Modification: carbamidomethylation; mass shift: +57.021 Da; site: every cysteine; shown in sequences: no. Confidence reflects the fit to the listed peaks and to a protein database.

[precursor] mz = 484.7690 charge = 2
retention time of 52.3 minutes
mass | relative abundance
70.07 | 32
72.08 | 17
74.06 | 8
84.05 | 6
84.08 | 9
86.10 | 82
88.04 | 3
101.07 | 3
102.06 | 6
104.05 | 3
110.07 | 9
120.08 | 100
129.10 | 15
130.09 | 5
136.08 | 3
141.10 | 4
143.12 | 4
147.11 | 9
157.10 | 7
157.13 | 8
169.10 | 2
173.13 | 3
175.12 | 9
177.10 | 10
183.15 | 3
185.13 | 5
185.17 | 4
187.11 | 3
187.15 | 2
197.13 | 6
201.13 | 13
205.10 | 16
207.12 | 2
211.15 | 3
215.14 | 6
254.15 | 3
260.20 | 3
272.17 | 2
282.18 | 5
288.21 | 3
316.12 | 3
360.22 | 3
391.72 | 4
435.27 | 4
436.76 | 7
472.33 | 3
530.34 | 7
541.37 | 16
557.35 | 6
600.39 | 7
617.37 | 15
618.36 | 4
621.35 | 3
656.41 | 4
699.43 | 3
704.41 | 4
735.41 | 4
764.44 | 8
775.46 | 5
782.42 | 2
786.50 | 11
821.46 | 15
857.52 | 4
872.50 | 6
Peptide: FGFSGLNVK
Confidence in the match: 99%
Modifications: none | Elemental formula: C46H69N11O12 | Calculated mass: 967.5127 Da | Error: +11.1 ppm | Intensity explained: 53% | Bonds covered: 6 of 8 | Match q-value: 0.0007 | Peptide ends: one end was not made by the enzyme | Residues whose order the peaks leave open: G5-L6, N7-V8
Explained peaks:
72.08 → immonium V
84.08 → immonium K-NH3
86.10 → immonium L/I
120.08 → immonium F
129.10 → y1-H2O
130.09 → y1-NH3
147.11 → y1
177.10 → a2
205.10 → b2
360.22 → y3
530.34 → y5
617.37 → y6
764.44 → y7
821.46 → y8

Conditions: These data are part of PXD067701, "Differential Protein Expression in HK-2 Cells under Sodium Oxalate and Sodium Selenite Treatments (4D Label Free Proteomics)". This sample is of Homo sapiens origin. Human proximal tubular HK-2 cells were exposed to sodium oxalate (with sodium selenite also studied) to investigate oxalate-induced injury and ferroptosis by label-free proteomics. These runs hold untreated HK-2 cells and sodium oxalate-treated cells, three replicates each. Conditions of this sample: strain: HK-2; material: cells. Digested with trypsin. Which instrument and fragmentation? Q Exactive and HCD.